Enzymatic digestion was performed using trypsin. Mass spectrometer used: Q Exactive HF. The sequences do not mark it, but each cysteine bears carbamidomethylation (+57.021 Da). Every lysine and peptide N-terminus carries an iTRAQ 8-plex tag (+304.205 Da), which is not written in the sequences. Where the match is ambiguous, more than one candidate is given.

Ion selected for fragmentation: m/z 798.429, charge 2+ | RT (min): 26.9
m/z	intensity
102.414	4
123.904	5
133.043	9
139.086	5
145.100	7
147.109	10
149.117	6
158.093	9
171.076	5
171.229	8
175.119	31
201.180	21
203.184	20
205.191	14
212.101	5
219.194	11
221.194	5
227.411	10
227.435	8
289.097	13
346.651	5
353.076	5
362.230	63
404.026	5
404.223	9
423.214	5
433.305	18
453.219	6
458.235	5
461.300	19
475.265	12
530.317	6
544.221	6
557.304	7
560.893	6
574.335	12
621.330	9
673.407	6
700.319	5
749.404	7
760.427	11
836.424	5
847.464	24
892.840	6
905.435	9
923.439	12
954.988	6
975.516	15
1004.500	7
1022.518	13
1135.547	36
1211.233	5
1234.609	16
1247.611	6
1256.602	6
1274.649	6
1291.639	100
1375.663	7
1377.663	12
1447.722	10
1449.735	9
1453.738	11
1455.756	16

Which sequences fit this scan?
{"GVCQSSVVAGTAR": 0.99}

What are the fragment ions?
y1 +R 175.119, y4 +GTA 404.223, y5 +A 475.265, y6 +V 574.335, y7 +V 673.407, y8 +S 760.427, y9 +S 847.464, y10 +Q 975.516, y11 +C 1135.547, y12 +V 1234.609, b1 +G 362.230, b2 +V 461.300, b3 +C 621.330, b4 +Q 749.404, b5 +S 836.424, b6 +S 923.439, b7 +V 1022.518, y1-NH3 158.093, y5-NH3 458.235, y6-NH3 557.304, b6-H2O 905.435, b7-H2O 1004.500, a2 433.305, internal CQ 289.097, immonium C(cam) 133.043

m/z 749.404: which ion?
The peak at m/z 749.404 comes from b4, that is, the first 4 residues (GVCQ), charge 1+.

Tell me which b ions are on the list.
b1, b2, b3, b4, b5, b6 and b7.